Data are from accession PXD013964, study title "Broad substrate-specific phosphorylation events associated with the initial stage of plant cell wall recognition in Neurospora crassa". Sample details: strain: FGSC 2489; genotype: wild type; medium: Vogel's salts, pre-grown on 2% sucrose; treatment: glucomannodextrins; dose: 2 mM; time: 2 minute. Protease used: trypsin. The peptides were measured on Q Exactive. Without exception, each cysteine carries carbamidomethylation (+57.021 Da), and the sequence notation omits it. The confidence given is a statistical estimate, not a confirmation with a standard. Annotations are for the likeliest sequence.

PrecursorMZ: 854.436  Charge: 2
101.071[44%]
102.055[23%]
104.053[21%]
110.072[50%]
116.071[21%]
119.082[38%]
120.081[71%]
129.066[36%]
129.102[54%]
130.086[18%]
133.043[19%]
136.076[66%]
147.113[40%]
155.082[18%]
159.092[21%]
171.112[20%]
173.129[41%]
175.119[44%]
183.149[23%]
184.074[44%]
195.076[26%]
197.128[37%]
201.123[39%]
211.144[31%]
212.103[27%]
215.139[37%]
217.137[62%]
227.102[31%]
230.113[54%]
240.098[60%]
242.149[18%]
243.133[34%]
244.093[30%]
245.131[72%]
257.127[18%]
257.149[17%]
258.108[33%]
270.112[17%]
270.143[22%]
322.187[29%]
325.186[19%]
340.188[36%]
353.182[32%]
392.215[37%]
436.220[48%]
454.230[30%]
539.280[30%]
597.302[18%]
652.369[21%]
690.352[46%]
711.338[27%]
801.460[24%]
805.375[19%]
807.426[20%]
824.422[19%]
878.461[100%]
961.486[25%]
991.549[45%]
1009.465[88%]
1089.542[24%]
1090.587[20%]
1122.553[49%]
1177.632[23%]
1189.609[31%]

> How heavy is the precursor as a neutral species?
Result 1706.857 Da; calc: (m/z − 1.00728) × 2.

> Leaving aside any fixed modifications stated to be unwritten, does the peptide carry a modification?
No, nothing to report.

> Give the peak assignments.
147.113  y1
392.215  y4
539.280  y5
652.369  y6
878.461  y8
991.549  y9
1177.632  y11
129.066  b2
244.093  b3
129.102  y1-H2O
130.086  y1-NH3
101.071  a2
340.188  LPE internal
102.055  imm. E
120.081  imm. F

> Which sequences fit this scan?
* AGDSSLSVLPELFTSGK [probable, 90%]

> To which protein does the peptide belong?
Protein bcp-1 (bcp-1, Q7S8R3), residues 133 to 149.

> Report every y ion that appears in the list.
y1, y4, y5, y6, y8, y9 and y11.

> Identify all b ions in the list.
b2 and b3.

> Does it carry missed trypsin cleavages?
No.